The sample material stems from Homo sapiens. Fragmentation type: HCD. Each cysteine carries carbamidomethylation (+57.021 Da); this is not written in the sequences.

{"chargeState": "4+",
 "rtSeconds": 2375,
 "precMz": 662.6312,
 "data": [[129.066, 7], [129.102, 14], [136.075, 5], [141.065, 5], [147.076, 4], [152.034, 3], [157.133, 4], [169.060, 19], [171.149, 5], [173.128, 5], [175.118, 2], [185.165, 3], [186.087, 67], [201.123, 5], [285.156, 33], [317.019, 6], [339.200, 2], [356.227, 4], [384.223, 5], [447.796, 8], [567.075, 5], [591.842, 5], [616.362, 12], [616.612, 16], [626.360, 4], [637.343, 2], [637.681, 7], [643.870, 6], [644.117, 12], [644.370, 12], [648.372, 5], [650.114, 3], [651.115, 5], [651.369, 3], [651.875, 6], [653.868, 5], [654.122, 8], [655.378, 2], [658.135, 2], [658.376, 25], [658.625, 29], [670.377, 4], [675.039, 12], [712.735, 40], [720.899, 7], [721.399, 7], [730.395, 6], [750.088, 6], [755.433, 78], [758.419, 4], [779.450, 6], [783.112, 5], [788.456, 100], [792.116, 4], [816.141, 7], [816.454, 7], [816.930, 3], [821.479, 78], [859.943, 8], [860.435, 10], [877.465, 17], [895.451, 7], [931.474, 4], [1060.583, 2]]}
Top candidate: GQVVKIIRPSETAGRYITYRLVQ
Estimated confidence: 0.99
Close rivals: none
Molecular formula: C119H199N35O33
Intensity explained: 73%
Cleavages seen: 11 of 22
Protein match: DNA-directed RNA polymerases I, II, and III subunit RPABC1 (POLR2E, P19388)
Neutral mass: 2646.496 Da
Order not shown by the fragments: P9-E11, A13-V22
Ions assigned:
| m/z | ion |
|---|---|
| 129.07 | y1-H2O |
| 136.08 | immonium Y |
| 147.08 | y1 |
| 169.06 | b2-NH3 |
| 186.09 | b2 |
| 285.16 | b3 |
| 356.23 | a4 |
| 384.22 | b4 |
| 447.80 | b8²⁺ |
| 616.36 | y21⁴⁺ |
| 616.61 | y21⁴⁺ isotope |
| 637.34 | y16³⁺ |
| 648.37 | y22⁴⁺ |
| 658.38 | precursor-NH3⁴⁺ |
| 658.63 | precursor-NH3⁴⁺ isotope |
| 670.38 | y11²⁺ |
| 675.04 | y17³⁺ |
| 712.74 | y18³⁺ |
| 720.90 | y12²⁺ |
| 721.40 | y12²⁺ isotope |
| 755.43 | y19³⁺ |
| 788.46 | y20³⁺ |
| 821.48 | y21³⁺ |
| 877.47 | y15²⁺ |